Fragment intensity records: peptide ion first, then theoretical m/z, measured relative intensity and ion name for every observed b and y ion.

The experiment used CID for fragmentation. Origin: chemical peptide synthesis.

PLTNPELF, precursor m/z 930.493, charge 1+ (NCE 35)
833.440 [112] (y7)
765.414 [10000] (b7)
720.356 [878] (y6)
652.330 [2815] (b6)
619.309 [1312] (y5)
523.287 [491] (b5)
505.266 [3921] (y4)
426.235 [3647] (b4)
408.213 [873] (y3)
312.192 [210] (b3)
279.170 [165] (y2)

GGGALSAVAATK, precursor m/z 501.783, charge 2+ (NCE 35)
945.536 [2] (y11)
888.515 [182] (y10)
856.452 [551] (b11)
831.493 [149] (y9)
760.456 [4856] (y8)
755.405 [1300] (b10)
684.367 [1230] (b9)
647.372 [10000] (y7)
613.330 [1405] (b8)
560.340 [3386] (y6)
514.262 [594] (b7)
489.303 [2098] (y5)
473.272 [85] (y11^2+)
444.761 [631] (y10^2+)
443.225 [1672] (b6)
416.250 [138] (y9^2+)
390.235 [2225] (y4)
380.732 [169] (y8^2+)
356.193 [5210] (b5)
319.198 [1669] (y3)
248.160 [1099] (y2)
243.109 [2271] (b4)
172.072 [338] (b3)
147.113 [109] (y1)

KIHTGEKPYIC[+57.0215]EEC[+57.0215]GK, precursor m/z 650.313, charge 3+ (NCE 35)
1570.688 [21] (y13)
1469.640 [96] (y12)
1327.683 [47] (b11)
1283.576 [157] (y10)
1167.652 [115] (b10)
1155.481 [2191] (y9)
1058.428 [606] (y8)
1054.568 [160] (b9)
910.919 [5818] (y15^2+)
901.914 [1955] (b15^2+)
895.365 [2343] (y7)
891.505 [97] (b8)
873.403 [736] (b14^2+)
854.377 [10000] (y14^2+)
794.452 [2132] (b7)
793.388 [1177] (b13^2+)
785.847 [8281] (y13^2+)
782.281 [4029] (y6)
735.324 [3704] (y12^2+)
728.866 [846] (b12^2+)
706.813 [224] (y11^2+)
666.357 [879] (b6)
664.345 [391] (b11^2+)
642.292 [1408] (y10^2+)
622.250 [1452] (y5)
578.244 [4875] (y9^2+)
537.314 [360] (b5)
527.788 [793] (b9^2+)
493.208 [863] (y4)
480.293 [618] (b4)
448.186 [203] (y7^2+)
446.256 [245] (b8^2+)
397.730 [380] (b7^2+)
391.644 [196] (y6^2+)
379.245 [900] (b3)
364.165 [1169] (y3)
333.682 [66] (b6^2+)
269.161 [35] (b5^2+)
247.107 [47] (y4^2+)
242.186 [356] (b2)
204.134 [140] (y2)
190.126 [9] (b3^2+)

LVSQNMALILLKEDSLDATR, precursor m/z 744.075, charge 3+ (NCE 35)
1557.885 [59] (y14)
1373.763 [360] (y12)
1260.679 [640] (y11)
1196.707 [905] (b11)
1147.595 [944] (y10)
1083.623 [625] (b10)
1059.067 [7827] (y19^2+)
1034.511 [1746] (y9)
1028.553 [330] (b19^2+)
978.030 [1061] (b18^2+)
970.539 [1346] (b9)
942.511 [1576] (b17^2+)
906.416 [4033] (y8)
857.455 [1744] (b8)
844.966 [6440] (y15^2+)
828.455 [660] (b15^2+)
779.446 [10000] (y14^2+)
777.374 [2637] (y7)
743.927 [37] (y13^2+)
727.426 [2917] (b13^2+)
687.385 [3433] (y12^2+)
662.347 [5684] (y6)
630.843 [9702] (y11^2+)
575.315 [1231] (y5)
574.301 [2864] (y10^2+)
542.293 [1908] (b5)
517.759 [4688] (y9^2+)
462.231 [1782] (y4)
428.250 [718] (b4)
389.190 [298] (y7^2+)
347.204 [2385] (y3)
300.192 [1161] (b3)
288.161 [109] (y5^2+)
276.167 [109] (y2)
213.160 [2120] (b2)

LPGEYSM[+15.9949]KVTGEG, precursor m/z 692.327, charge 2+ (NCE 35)
1270.562 [209] (y12)
1179.571 [506] (b11)
1173.509 [2361] (y11)
1122.550 [1501] (b10)
1116.488 [418] (y10)
1021.502 [3972] (b9)
987.445 [2688] (y9)
922.434 [1113] (b8)
824.382 [2617] (y8)
794.339 [1194] (b7)
737.350 [693] (y7)
654.811 [3381] (b12^2+)
647.304 [592] (b6)
635.785 [10000] (y12^2+)
590.314 [1755] (y6)
590.289 [1755] (b11^2+)
587.258 [428] (y11^2+)
561.779 [1724] (b10^2+)
560.271 [1498] (b5)
511.255 [448] (b9^2+)
494.226 [191] (y9^2+)
462.219 [468] (y5)
461.721 [89] (b8^2+)
397.208 [1459] (b4)
369.179 [391] (y7^2+)
363.151 [1635] (y4)
268.166 [188] (b3)
262.103 [360] (y3)
211.144 [193] (b2)
205.082 [131] (y2)

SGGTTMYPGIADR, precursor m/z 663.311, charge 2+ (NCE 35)
1181.562 [22] (y11)
1151.504 [144] (b12)
1124.541 [47] (y10)
1036.477 [244] (b11)
1023.493 [1866] (y9)
965.440 [1169] (b10)
922.445 [2866] (y8)
852.356 [80] (b9)
795.334 [147] (b8)
791.405 [8213] (y7)
698.281 [2006] (b7)
628.341 [10000] (y6)
591.285 [222] (y11^2+)
562.774 [122] (y10^2+)
535.218 [1425] (b6)
531.289 [528] (y5)
512.250 [64] (y9^2+)
474.267 [118] (y4)
461.726 [23] (y8^2+)
404.178 [269] (b5)
396.206 [51] (y7^2+)
361.183 [1320] (y3)
303.130 [307] (b4)
290.146 [217] (y2)
202.082 [29] (b3)

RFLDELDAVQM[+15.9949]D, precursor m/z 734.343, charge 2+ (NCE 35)
1334.641 [3] (b11)
1311.577 [3] (y11)
1187.605 [3428] (b10)
1164.509 [104] (y10)
1059.547 [10000] (b9)
1051.425 [308] (y9)
960.479 [2571] (b8)
936.398 [231] (y8)
889.441 [1731] (b7)
807.355 [475] (y7)
774.414 [1766] (b6)
694.271 [1281] (y6)
667.824 [5088] (b11^2+)
661.330 [583] (b5)
594.306 [408] (b10^2+)
579.244 [991] (y5)
532.288 [396] (b4)
530.277 [304] (b9^2+)
508.207 [1367] (y4)
480.743 [71] (b8^2+)
445.224 [5] (b7^2+)
417.261 [326] (b3)
409.139 [3337] (y3)
304.177 [83] (b2)
281.080 [1528] (y2)

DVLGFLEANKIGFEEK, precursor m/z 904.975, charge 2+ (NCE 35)
1662.837 [910] (b15)
1594.848 [431] (y14)
1533.795 [1824] (b14)
1481.763 [3313] (y13)
1424.742 [1421] (y12)
1404.752 [953] (b13)
1277.674 [8403] (y11)
1257.684 [995] (b12)
1200.662 [5420] (b11)
1164.589 [10000] (y10)
1087.578 [698] (b10)
1035.547 [8804] (y9)
964.510 [4922] (y8)
959.483 [739] (b9)
850.467 [2303] (y7)
845.440 [1230] (b8)
774.403 [1343] (b7)
767.401 [78] (b14^2+)
741.385 [4824] (y13^2+)
722.372 [4697] (y6)
712.875 [2742] (y12^2+)
645.361 [988] (b6)
629.346 [201] (b12^2+)
609.288 [7061] (y5)
600.835 [472] (b11^2+)
582.798 [291] (y10^2+)
552.266 [1021] (y4)
544.293 [222] (b10^2+)
532.277 [1654] (b5)
518.277 [313] (y9^2+)
482.759 [54] (y8^2+)
405.198 [618] (y3)
385.208 [1138] (b4)
328.187 [176] (b3)
276.155 [577] (y2)